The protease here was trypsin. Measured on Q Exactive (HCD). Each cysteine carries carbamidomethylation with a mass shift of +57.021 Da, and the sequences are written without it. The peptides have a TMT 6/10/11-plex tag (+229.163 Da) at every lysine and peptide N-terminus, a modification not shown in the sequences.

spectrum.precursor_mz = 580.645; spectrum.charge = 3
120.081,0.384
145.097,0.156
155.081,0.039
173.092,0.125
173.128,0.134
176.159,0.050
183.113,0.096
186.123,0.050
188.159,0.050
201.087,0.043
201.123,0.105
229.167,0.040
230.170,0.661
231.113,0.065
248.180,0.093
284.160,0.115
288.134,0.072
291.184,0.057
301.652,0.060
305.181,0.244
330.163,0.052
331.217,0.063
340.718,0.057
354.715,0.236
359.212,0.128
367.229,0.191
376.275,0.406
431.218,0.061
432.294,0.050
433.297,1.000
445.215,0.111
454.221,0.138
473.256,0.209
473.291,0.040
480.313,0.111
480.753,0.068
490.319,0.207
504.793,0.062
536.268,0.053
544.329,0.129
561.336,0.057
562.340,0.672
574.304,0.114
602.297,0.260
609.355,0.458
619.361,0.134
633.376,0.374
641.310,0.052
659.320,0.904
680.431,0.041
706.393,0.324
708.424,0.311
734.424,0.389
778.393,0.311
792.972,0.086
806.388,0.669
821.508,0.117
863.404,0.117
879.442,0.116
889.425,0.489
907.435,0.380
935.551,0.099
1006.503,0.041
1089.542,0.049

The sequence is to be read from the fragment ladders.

For the precursor at m/z 580.645 in charge state 3+, the neutral mass is 1738.913 Da.

Starting from water plus a proton (19.018), the y series reads from the C-terminus:
y1 376.275: +357.257 = K(+229.16)
y2 433.297: +57.022 = G
y3 562.340: +129.043 = E
y4 633.376: +71.036 = A
y5 734.424: +101.048 = T
MH+ - last y ion: 1005.50 = a stretch that the mass alone does not identify

b fragments, read from the N-terminus, starting with one proton (1.007):
b1 359.212: +358.205 = E with the terminal +229.16
b2 473.256: +114.044 = N
b3 602.297: +129.041 = E
b4 659.320: +57.023 = G
b5 806.388: +147.068 = F
b6 907.435: +101.047 = T
b7 1006.503: +99.068 = V

The peptide matched here is ENEGFTVTAEGK; its mass is calculated as 1738.914 Da.

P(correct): 0.99
Labelled peaks: 376.275 -> y1, 433.297 -> y2, 562.340 -> y3, 633.376 -> y4, 734.424 -> y5, 359.212 -> b1, 473.256 -> b2, 602.297 -> b3, 659.320 -> b4, 806.388 -> b5, 907.435 -> b6, 1006.503 -> b7, 544.329 -> y3-H2O, 641.310 -> b4-H2O, 889.425 -> b6-H2O, 1089.542 -> b8-H2O, 331.217 -> a1, 574.304 -> a3, 778.393 -> a5, 879.442 -> a6, 145.097 -> TA-CO internal, 155.081 -> TA-H2O internal, 173.092 -> TA internal, 173.128 -> TV-CO internal, 183.113 -> TV-H2O internal, 201.087 -> AE internal, 201.123 -> TV internal, 120.081 -> imm F, 230.170 -> tag ion
Further peaks fit a co-eluting peptide: HLEVLNVSENK/3 at m/z 580.67, with 480.313 -> b2, 490.319 -> y2, 609.355 -> b3, 619.361 -> y3, 706.393 -> y4, 708.424 -> b4, 821.508 -> b5, 935.551 -> b6